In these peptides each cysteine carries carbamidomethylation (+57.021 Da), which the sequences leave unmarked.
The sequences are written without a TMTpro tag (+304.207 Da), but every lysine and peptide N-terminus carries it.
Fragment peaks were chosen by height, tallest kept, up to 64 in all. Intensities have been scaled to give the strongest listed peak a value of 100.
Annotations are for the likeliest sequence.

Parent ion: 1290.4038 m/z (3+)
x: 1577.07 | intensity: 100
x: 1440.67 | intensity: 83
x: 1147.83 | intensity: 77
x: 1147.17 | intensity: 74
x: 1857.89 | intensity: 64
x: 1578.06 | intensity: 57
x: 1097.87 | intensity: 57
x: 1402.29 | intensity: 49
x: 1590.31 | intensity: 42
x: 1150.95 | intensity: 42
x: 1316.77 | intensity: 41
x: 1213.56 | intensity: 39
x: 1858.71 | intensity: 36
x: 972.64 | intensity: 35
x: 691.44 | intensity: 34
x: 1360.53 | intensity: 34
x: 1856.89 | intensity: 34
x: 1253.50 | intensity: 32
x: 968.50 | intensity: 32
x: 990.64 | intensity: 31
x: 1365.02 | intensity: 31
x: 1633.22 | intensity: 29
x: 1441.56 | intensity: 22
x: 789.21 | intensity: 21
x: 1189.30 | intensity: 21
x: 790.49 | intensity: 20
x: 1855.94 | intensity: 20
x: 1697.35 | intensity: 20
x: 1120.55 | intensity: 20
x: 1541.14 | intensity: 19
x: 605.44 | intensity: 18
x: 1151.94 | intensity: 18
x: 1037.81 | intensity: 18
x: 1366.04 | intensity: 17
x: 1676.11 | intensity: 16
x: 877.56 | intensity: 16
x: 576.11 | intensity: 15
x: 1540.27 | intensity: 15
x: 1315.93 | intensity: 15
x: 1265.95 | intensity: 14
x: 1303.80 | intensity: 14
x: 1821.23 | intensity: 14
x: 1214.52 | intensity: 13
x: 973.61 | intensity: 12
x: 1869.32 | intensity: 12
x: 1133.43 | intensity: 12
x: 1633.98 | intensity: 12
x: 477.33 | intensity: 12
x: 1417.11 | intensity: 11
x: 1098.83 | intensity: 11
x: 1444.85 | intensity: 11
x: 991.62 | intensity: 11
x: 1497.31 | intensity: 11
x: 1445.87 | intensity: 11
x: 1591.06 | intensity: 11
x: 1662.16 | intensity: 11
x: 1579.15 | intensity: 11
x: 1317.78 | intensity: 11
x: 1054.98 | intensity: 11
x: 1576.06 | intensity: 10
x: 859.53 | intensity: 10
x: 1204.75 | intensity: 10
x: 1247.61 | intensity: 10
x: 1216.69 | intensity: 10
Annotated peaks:
mz,ion
605.44,y_3
1037.81,y_4
1150.95,y_5
576.11,y_5++
1265.95,y_6
1365.02,y_7
1577.07,y_9
789.21,y_9++
1676.11,y_10
1120.55,y_12++
1213.56,y_14++
1440.67,y_18++
1497.31,y_19++
1590.31,y_21++
1697.35,y_23++
477.33,b_2
691.44,b_4
790.49,b_5
877.56,b_6
990.64,b_7
1216.69,b_9
1315.93,b_10
1444.85,b_11
1097.87,b_15++
1147.17,b_16++
1253.50,b_18++
1360.53,b_20++
1417.11,b_21++
1633.22,b_22++
859.53,b_6-H2O
972.64,b_7-H2O
973.61,b_7-H2O iso1
991.62,b_7 iso1
1151.94,y_5 iso1
1366.04,y_7 iso1
1445.87,b_11 iso1
1578.06,y_9 iso1
Top candidate: GDVDVSLPEVEGEMKVPDVDIKGPK, 99%
Monoisotopic mass: 3868.1650 Da; Mass error: +6.4 ppm; Intensity explained: 64%; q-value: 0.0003; Species: Homo sapiens; Measured neutral mass: 3868.190 Da; Residues whose order the peaks leave open: G1-D2, V3-D4, P8-E9, G12-E13, M14-K15, P17-D18, G23-K25

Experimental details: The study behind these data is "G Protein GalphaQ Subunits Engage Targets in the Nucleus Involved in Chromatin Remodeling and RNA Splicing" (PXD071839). Sample origin: Homo sapiens. The sample: strain: HEK293A; material: cells; extract: streptavidin pulldown of biotinylated proteins; multiplexed conditions: Galphaq(Q209L)-TurboID, Galphaq(wild type)-TurboID, TurboID-CaaX control. Proteins were cut into peptides with trypsin. Peptides were fragmented with CID and the spectra were recorded on Orbitrap Fusion. MS2 resolution: low (0.5 m/z tolerance).